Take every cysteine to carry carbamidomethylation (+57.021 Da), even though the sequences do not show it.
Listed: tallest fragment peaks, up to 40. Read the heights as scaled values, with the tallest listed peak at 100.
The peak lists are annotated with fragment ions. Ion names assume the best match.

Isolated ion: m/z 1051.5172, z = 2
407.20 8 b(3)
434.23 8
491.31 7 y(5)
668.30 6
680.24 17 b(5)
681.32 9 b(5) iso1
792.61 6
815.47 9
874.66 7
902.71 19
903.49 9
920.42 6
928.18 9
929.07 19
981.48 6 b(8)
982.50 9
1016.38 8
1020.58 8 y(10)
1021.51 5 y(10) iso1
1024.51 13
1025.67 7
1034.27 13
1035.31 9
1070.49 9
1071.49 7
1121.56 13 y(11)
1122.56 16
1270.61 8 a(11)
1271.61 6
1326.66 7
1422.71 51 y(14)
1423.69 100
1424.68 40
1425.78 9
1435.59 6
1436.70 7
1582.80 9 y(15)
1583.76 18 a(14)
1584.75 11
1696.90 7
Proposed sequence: FVCLCPGFTDTSLLSSGLK
Confidence: high
Other candidates: -
Molecular formula: C93H148N22O29S2 | Calculated mass: 2101.0224 Da | Bonds covered: 6 of 18 | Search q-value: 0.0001 | Measured neutral mass: 2101.020 Da | Residues whose order the peaks leave open: F1-C3, P6-F8, D10-L14, S15-K19

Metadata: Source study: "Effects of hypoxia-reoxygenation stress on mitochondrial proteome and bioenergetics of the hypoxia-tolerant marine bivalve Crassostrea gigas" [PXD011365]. The sample comes from Magallana gigas. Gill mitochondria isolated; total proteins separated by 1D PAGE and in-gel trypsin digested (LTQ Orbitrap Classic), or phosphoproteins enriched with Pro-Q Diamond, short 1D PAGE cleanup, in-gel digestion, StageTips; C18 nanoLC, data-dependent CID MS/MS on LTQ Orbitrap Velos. Sample conditions: material: gill mitochondria; extract: phosphoprotein-enriched mitochondrial proteins. Digestion enzyme: trypsin. Fragments were measured at unit resolution, so match them within 0.5 m/z.